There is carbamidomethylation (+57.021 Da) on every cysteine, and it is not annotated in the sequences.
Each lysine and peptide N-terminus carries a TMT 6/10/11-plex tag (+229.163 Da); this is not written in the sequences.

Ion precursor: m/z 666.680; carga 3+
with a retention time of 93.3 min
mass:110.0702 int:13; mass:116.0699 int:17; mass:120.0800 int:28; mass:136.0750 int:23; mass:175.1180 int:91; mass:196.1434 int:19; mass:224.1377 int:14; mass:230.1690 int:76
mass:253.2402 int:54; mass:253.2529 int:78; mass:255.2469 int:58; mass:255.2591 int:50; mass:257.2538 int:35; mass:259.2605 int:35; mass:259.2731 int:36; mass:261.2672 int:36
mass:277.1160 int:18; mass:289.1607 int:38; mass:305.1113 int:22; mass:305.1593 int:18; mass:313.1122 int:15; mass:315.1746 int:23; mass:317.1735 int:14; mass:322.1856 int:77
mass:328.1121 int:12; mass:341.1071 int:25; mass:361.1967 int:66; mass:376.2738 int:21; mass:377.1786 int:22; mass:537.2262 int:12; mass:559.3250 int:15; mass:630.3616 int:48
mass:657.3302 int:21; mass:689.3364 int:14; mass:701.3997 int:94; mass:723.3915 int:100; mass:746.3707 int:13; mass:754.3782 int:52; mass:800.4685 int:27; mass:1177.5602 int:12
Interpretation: EVTAAVVSEEPPQEQR
Match confidence: strong, 90%
Alternatives: nothing close
Formula: C82[13C]4H141N22[15N]O31
Monoisotopic mass: 1997.0268 Da
Explained intensity: 29%
Order taken from the database: E1-T3, V7-E10, P12-Q15
Assignments:
- y1, 175.1180
- y5, 657.3302
- y6, 754.3782
- b3, 559.3250
- b4, 630.3616
- b5, 701.3997
- b6, 800.4685
- intact tag, 230.1690

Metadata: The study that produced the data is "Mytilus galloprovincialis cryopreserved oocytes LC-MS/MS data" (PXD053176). Sample species: Mytilus galloprovincialis. Protease: trypsin. The data come from LTQ Orbitrap Elite.